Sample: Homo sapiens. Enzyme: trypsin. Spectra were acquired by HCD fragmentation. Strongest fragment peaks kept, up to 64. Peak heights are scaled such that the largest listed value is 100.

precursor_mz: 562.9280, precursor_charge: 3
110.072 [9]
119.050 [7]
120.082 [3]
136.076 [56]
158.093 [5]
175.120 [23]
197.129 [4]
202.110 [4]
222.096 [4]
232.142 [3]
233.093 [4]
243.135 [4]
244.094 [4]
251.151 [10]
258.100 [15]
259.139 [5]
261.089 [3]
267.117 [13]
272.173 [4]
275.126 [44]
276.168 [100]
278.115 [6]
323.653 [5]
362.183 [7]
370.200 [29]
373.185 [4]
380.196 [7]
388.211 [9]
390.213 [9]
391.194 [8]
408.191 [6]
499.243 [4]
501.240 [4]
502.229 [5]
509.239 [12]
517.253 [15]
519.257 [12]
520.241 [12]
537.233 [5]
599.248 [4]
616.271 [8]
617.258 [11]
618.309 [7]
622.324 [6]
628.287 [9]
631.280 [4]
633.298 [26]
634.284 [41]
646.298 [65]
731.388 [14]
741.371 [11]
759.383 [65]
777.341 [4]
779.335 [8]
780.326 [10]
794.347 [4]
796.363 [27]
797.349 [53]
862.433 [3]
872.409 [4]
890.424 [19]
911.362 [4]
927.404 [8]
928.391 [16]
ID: HHLEEIMYNEN[Deamidated]TR - fair; HHLEEIMYN[Deamidated]ENTR - speculative
Positional isomers that this scan does not fully resolve.
Organism: Homo sapiens; Observed mass: 1685.762 Da
Peaks accounted for under the best match:
  110.072 Imm-H
  136.076 Imm-Y
  158.093 y1-NH3
  175.120 y1
  243.135 int. LE
  244.094 int. NE
  251.151 int. HL
  259.139 y2-NH3
  275.126 b2
  276.168 y2
  278.115 int. YN
  323.653 b5++
  370.200 b3-H2O
  373.185 y3-H2O
  380.196 b6++
  388.211 b3
  391.194 y3
  499.243 b4-H2O
  502.229 y4-H2O
  509.239 int. HLEE
  517.253 b4
  520.241 y4
  616.271 y5-H2O
  617.258 y5-NH3
  628.287 b5-H2O
  634.284 y5
  646.298 b5
  731.388 a6
  741.371 b6-H2O
  759.383 b6
  779.335 y6-H2O
  780.326 y6-NH3
  797.349 y6
  862.433 a7
  872.409 b7-H2O
  890.424 b7
  911.362 y7-NH3
  928.391 y7